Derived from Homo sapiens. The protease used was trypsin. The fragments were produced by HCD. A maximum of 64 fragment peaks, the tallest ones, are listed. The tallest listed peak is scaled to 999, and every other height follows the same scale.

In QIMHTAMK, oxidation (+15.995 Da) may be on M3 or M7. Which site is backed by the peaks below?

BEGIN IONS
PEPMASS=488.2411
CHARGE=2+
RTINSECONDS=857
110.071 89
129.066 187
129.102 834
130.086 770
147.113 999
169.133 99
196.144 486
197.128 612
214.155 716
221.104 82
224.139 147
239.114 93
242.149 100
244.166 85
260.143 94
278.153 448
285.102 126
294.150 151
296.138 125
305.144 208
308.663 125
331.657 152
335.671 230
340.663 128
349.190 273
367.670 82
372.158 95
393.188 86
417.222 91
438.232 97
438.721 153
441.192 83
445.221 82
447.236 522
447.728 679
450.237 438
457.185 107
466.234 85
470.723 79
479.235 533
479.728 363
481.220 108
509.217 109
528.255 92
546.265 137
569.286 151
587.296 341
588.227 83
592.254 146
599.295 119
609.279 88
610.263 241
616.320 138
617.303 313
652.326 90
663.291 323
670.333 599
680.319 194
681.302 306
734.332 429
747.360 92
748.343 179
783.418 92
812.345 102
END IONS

M3 accounts for y2 at 278.153, y4 at 450.237 and y5 at 587.296, which M7 cannot do. QIM(ox)HTAMK, modified at M3.

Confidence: 99%
Peak identities:
| m/z | ion |
|---|---|
| 147.113 | y1 |
| 278.153 | y2 |
| 349.190 | y3 |
| 450.237 | y4 |
| 587.296 | y5 |
| 294.150 | y5(2+) |
| 734.332 | y6 |
| 367.670 | y6(2+) |
| 242.149 | b2 |
| 129.102 | y1-18 |
| 130.086 | y1-17 |
| 260.143 | y2-18 |
| 569.286 | y5-18 |
| 670.333 | y6-64 |
| 335.671 | y6-64(2+) |
| 783.418 | y7-64 |
| 224.139 | b2-18 |
| 372.158 | b3-17 |
| 509.217 | b4-17 |
| 609.279 | b5-18 |
| 610.263 | b5-17 |
| 305.144 | b5-18(2+) |
| 680.319 | b6-18 |
| 681.302 | b6-17 |
| 340.663 | b6-18(2+) |
| 812.345 | b7-17 |
| 214.155 | a2 |
| 479.235 | precursor-18(2+) |
| 479.728 | precursor-17(2+) |
| 221.104 | HT-18 internal |
| 239.114 | HT internal |
| 285.102 | M(ox)H internal |
| 441.192 | HTAM internal |
| 457.185 | M(ox)HTA internal |
| 110.071 | imm H |